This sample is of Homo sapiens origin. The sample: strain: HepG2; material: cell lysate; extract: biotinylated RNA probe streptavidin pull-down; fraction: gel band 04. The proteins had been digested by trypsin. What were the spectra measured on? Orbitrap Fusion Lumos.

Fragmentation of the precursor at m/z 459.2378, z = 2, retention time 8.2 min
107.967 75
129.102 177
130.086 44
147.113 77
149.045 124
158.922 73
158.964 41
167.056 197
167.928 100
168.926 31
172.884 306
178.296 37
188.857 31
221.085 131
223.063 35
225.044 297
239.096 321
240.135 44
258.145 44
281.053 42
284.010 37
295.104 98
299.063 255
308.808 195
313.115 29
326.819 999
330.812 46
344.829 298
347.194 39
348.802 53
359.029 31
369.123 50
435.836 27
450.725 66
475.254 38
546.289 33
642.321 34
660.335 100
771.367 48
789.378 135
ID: KENAGAAEK [90%]
Modified residues: none; Calculated mass: 916.4614 Da; Precursor mass error: -0.4 ppm; Share of listed intensity explained: 18%; Cleavages seen: 7 of 8; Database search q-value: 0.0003; Residues whose order the peaks leave open: G5-A6
Peak identities:
147.11  y(1)
347.19  y(3)
475.25  y(5)
546.29  y(6)
660.34  y(7)
789.38  y(8)
258.15  b(2)
642.32  b(7)
771.37  b(8)
129.10  y(1)-H2O
130.09  y(1)-NH3
240.14  b(2)-H2O
450.73  p-NH3++